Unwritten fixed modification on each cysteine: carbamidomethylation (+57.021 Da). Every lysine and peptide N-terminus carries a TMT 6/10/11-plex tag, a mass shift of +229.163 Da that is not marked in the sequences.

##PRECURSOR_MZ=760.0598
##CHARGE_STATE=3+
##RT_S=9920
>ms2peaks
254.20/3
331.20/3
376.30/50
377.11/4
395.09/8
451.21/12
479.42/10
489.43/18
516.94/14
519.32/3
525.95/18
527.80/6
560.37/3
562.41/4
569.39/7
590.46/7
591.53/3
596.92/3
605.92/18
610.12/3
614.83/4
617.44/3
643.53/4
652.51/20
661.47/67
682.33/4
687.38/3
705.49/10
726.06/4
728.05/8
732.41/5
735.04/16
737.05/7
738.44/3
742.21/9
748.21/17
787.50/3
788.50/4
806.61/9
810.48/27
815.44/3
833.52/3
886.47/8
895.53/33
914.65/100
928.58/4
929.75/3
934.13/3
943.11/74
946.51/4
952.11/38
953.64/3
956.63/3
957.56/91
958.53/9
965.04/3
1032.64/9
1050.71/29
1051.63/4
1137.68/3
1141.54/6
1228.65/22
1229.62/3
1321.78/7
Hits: {"SSDYQFPSSPFTDTLK": 0.99}
Formula: C98[13C]8H158N20[15N]2O33
Precursor error: +0.2 ppm
Share of listed intensity explained: 75%
Bond coverage: 12 of 15
Protein: Protein TASOR (TASOR, Q9UK61)
Protein positions: 971-986
Species: Homo sapiens
Residues the ladder does not order: S1-D3, P7-S8
Labelled peaks: 376.30 -> y1 | 377.11 -> y1 13C | 479.42 -> b6 2+ | 489.43 -> y2 | 519.32 -> b3 | 525.95 -> y7 2+ | 560.37 -> y8-H2O 2+ | 562.41 -> b8-H2O 2+ | 569.39 -> y8 2+ | 590.46 -> y3 | 591.53 -> y3 13C | 605.92 -> b9-H2O 2+ | 614.83 -> b9 2+ | 652.51 -> y10-H2O 2+ | 661.47 -> y10 2+ | 682.33 -> b4 | 705.49 -> y4 | 726.06 -> y11-H2O 2+ | 728.05 -> b11-H2O 2+ | 735.04 -> y11 2+ | 737.05 -> b11 2+ | 787.50 -> b12 2+ | 788.50 -> y5-H2O | 806.61 -> y5 | 810.48 -> b5 | 886.47 -> b14-H2O 2+ | 895.53 -> b14 2+ | 943.11 -> b15-H2O 2+ | 952.11 -> b15 2+ | 953.64 -> y6 | 957.56 -> b6 | 958.53 -> b6 13C | 1032.64 -> y7-H2O | 1050.71 -> y7 | 1051.63 -> y7 13C | 1137.68 -> y8 | 1141.54 -> b8 | 1228.65 -> b9 | 1229.62 -> b9 13C | 1321.78 -> y10

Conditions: Derived from Homo sapiens. The sample: run type: fraction series; strain: Jurkat; material: cells; health: T-cell acute lymphoblastic leukemia cell line; time: 4 hours; tmt channels: vehicle (DMSO) x3, ALV1 1 µM, ALV2 1 µM; fraction: 15. The enzyme used for digestion was trypsin. Note that the data were acquired on Orbitrap Fusion Lumos with CID fragmentation. Fragment masses are of low resolution, good to about 0.5 m/z.